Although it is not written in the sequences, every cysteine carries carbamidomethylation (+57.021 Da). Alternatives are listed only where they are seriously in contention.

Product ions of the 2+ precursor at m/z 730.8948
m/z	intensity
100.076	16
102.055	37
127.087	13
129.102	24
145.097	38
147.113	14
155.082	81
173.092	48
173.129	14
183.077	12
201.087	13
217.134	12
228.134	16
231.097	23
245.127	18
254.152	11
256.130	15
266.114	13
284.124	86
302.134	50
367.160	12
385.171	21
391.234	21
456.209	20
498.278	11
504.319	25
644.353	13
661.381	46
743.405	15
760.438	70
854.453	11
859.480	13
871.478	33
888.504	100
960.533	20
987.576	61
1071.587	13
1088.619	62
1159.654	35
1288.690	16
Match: ATEATVQVNRPFK, firm
Calculated monoisotopic mass: 1459.7783 Da
Precursor error: -2.2 ppm
Explained intensity: 83%
Bonds covered: 9 of 12
From protein: Pyruvate dehydrogenase E1 component subunit alpha (Pdha1, Q7KVX1)
Species: Drosophila melanogaster
Neutral mass: 1459.775 Da
Peptide ends: one end was not made by the enzyme
Stretches of unproven order: A1-T2, N9-R10, P11-F12
Peak identities: y7 888.504; b3-H2O 284.124; b2-H2O 155.082; y6 760.438; y9 1088.619; y8 987.576; b3 302.134; b2 173.092; y5 661.381; a2 145.097; imm(E) 102.055; y10 1159.654; y7-NH3 871.478; y1-H2O 129.102; internal TE 231.097; y3 391.234; b5-H2O 456.209; internal PF 245.127; y11 1288.690; internal VQ 228.134; y1 147.113; y5-NH3 644.353; y9-NH3 1071.587; internal EA 201.087; internal EA-H2O 183.077; internal PF-CO 217.134; internal QVNR 498.278

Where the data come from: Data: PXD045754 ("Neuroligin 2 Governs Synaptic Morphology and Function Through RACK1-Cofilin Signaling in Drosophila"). Derived from Drosophila melanogaster. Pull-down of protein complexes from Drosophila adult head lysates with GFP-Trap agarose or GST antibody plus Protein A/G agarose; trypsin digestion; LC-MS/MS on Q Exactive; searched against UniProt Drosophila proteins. Recorded for this sample: extract: affinity pull-down. Proteins were cut into peptides with trypsin. The instrument in this experiment was Q Exactive; ions were fragmented by HCD.